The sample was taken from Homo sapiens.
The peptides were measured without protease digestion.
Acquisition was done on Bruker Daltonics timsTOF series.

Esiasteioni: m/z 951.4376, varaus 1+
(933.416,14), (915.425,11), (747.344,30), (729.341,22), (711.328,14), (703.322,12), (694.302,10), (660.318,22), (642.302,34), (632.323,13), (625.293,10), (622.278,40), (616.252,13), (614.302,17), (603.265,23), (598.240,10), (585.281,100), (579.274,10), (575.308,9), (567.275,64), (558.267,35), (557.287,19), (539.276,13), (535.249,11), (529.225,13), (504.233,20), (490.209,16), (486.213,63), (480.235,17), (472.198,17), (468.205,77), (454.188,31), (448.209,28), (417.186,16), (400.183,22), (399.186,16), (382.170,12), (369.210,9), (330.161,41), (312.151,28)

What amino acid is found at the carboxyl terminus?
That is tryptophan (W).

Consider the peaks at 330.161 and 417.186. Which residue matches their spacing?
The gap equals 87.025 and corresponds to serine (S), which has a residue mass of 87.032.

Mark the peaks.
448.209 [y4] | 535.249 [y5] | 622.278 [y6] | 330.161 [b3] | 417.186 [b4] | 504.233 [b5] | 660.318 [b7] | 747.344 [b8] | 399.186 [b4-18] | 486.213 [b5-18] | 585.281 [b6-18] | 642.302 [b7-18] | 729.341 [b8-18] | 632.323 [a7] | 933.416 [precursor-18]

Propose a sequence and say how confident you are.
DTISSVGSW 99%

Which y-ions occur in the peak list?
y4, y5 and y6.

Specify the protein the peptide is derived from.
All trans-polyprenyl-diphosphate synthase PDSS2 (PDSS2, Q86YH6), residues 30 to 38.

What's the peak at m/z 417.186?
The m/z 417.186 peak is b4, meaning the first 4 residues (DTIS), charge 1+.